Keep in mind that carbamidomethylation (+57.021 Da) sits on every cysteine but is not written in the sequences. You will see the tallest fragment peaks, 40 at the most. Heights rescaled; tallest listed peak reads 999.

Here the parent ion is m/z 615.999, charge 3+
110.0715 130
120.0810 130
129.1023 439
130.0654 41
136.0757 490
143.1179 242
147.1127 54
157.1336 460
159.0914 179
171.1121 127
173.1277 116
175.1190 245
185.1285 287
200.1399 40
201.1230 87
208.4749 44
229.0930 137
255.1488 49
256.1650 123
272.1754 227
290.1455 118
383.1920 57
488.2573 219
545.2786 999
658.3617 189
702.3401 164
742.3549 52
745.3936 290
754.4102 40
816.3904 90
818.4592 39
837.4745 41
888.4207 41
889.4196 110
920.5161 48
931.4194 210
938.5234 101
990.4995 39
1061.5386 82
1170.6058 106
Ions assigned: y1 (175.1190), y6 (488.2573), y7 (545.2786), y8 (658.3617), y9 (745.3936), b2 (185.1285), b3 (256.1650), b9 (837.4745), b10 (938.5234), b10-H2O (920.5161), b12-H2O (1170.6058), a2 (157.1336), int. GL-CO (143.1179), int. GL (171.1121), int. SL-CO (173.1277), int. AK (200.1399), int. SL (201.1230), int. GGGG (229.0930), int. PGLD (383.1920), Imm-Y (136.0757)
Rank 1: ALAAKPGLDTYSLGGGGAAR [fairly high, 90%]
Theoretical neutral mass: 1844.9745 Da
Intensity explained: 66%
Cleavages seen: 9 of 19
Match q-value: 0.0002
Protein match: Alpha-N-acetylglucosaminidase (NAGLU, P54802)
Species: Homo sapiens
Neutral mass: 1844.975 Da

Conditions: This sample is of Homo sapiens origin. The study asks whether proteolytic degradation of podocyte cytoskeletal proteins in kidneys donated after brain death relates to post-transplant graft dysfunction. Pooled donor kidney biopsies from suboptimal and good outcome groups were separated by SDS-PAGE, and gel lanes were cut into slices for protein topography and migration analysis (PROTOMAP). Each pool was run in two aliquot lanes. Conditions of this sample: run type: fraction series; material: kidney cortex biopsy, pooled; fraction: gel slice 08. The digesting enzyme was trypsin. Recorded on Q Exactive HF.